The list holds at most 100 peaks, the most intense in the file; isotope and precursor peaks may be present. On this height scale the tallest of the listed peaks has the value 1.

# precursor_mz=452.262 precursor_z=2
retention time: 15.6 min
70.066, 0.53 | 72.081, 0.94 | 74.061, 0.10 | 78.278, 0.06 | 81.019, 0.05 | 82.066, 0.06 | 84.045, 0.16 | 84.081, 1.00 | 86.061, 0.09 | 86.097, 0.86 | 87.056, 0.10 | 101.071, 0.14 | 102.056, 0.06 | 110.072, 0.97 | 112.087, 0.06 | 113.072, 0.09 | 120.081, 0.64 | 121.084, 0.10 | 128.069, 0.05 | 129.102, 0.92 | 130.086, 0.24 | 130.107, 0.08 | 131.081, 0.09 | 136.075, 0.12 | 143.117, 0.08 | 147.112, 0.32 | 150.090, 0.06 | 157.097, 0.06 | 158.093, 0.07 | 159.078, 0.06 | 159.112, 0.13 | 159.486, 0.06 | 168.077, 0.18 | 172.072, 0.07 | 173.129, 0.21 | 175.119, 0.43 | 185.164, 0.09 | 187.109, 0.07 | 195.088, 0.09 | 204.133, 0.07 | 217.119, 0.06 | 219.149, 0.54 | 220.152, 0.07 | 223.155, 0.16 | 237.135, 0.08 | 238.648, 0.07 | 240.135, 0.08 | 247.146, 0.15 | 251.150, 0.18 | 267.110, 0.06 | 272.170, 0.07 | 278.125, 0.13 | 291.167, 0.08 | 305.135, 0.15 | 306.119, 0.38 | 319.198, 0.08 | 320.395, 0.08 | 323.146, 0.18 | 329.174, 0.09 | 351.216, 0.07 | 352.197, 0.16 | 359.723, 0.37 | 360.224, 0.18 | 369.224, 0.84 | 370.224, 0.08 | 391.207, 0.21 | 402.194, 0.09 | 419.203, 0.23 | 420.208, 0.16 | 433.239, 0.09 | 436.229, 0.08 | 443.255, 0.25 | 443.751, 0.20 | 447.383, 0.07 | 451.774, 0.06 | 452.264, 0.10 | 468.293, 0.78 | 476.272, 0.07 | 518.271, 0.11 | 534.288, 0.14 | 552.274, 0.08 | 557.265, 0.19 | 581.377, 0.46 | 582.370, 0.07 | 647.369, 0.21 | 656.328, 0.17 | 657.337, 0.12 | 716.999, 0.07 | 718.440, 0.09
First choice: QGHIVPPR (99%)
PTMs: none | Share of listed intensity explained: 53% | Bond coverage: 6 of 7 | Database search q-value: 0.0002 | Protein match: Methionine aminopeptidase (map, B0MJD9) | Protein's organism: Anaerostipes caccae
Assignments:
imm(P): 70.066
imm(V): 72.081
imm(Q-NH3): 84.045
imm(L/I): 86.097
a1: 101.071
imm(H): 110.072
imm(R-NH3): 112.087
a2: 158.093
b2-H2O: 168.077
y1: 175.119
internal-GH: 195.088
internal-HI-CO: 223.155
internal-HI: 251.150
y2: 272.170
b3-H2O: 305.135
b3-NH3: 306.119
b3: 323.146
y3-H2O: 351.216
y3-NH3: 352.197
y6 2+: 359.723
y6 2+ iso1: 360.224
y3: 369.224
y3 iso1: 370.224
b4-NH3: 419.203
b4: 436.229
prec-H2O 2+: 443.255
prec-NH3 2+: 443.751
prec 2+: 452.264
y4: 468.293
b5-NH3: 518.271
y5: 581.377
y6: 718.440

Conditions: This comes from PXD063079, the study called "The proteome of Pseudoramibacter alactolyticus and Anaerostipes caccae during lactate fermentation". The study's record names Anaerostipes caccae and Pseudoramibacter alactolyticus. Experimental condition: material: cells; time: mid-exponential phase. Enzyme: trypsin. Acquisition: HCD on Q Exactive.